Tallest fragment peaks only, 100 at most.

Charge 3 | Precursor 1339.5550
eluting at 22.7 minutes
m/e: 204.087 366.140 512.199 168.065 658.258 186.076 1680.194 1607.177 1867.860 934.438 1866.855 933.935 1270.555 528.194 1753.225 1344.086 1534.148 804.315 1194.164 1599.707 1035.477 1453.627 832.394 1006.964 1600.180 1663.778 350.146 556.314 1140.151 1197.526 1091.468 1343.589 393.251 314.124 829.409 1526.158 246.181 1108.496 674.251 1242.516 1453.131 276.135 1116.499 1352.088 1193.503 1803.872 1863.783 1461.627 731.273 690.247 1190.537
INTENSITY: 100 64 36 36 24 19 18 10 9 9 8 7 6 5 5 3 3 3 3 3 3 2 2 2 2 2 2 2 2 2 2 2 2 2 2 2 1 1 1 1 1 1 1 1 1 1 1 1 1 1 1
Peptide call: LAFQNM[+15.9949]NGSEYFVK with an N-glycan of about 2353 Da, composition not settled
Chance of being right: 90%
Precursor neutral mass: 4015.643 Da
Fragment annotation:
204.09: ox HexNAc
366.14: ox HexHexNAc
168.07: ox HexNAc-2H2O
186.08: ox HexNAc-H2O
1867.86: Y1 iso1
934.44: Y1 2+ iso1
1866.86: Y1
933.94: Y1 2+
528.19: ox Hex2HexNAc
1035.48: Y2 2+
832.39: Y0 2+
1663.78: Y0
556.31: y4
1197.53: Y4 2+
1091.47: b10-NH3
393.25: y3
829.41: y7
246.18: y2
276.14: internal FQ
1116.50: Y3 2+
1461.63: y12-H2O

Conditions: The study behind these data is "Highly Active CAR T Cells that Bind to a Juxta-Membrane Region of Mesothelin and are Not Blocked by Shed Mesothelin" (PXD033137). Sample origin: Homo sapiens. Experimental condition: extract: anti-MSLN affinity-purified shed MSLN, trypsin digest; fraction: fraction 4. For digestion, trypsin was used. These spectra were measured on Orbitrap Fusion.